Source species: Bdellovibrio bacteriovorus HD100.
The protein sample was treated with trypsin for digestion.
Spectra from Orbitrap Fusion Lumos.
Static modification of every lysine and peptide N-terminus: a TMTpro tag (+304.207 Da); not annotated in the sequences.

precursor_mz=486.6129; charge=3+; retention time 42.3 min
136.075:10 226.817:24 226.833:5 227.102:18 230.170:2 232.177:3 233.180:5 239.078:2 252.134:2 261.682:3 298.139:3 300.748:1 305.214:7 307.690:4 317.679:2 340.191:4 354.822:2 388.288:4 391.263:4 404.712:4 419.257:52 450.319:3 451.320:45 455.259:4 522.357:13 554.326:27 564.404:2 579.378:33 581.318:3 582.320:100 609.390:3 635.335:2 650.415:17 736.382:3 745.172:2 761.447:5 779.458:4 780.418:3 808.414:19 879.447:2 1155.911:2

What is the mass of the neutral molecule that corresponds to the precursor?
With 1.00728 as the proton mass, (m/z − 1.00728) × 3 = 1456.817 Da.

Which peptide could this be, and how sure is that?
NYPEAGAK
Certainty: confident, 99%
Alternative assignments: none

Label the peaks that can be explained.
136.075 -> Y immonium, 227.102 -> int(PE), 261.682 -> y2^2, 298.139 -> int(PEA), 305.214 -> tag ion, 391.263 -> a1, 419.257 -> b1, 451.320 -> y1, 522.357 -> y2, 554.326 -> a2, 579.378 -> y3, 582.320 -> b2, 650.415 -> y4, 761.447 -> y5-H2O, 779.458 -> y5, 780.418 -> a4, 808.414 -> b4, 879.447 -> b5

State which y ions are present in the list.
y1, y2, y3, y4 and y5.

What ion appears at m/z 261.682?
The ion observed at m/z 261.682 is y2^2. It represents the last 2 residues (AK), charge 2+.

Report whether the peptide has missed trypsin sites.
Missed sites: 0.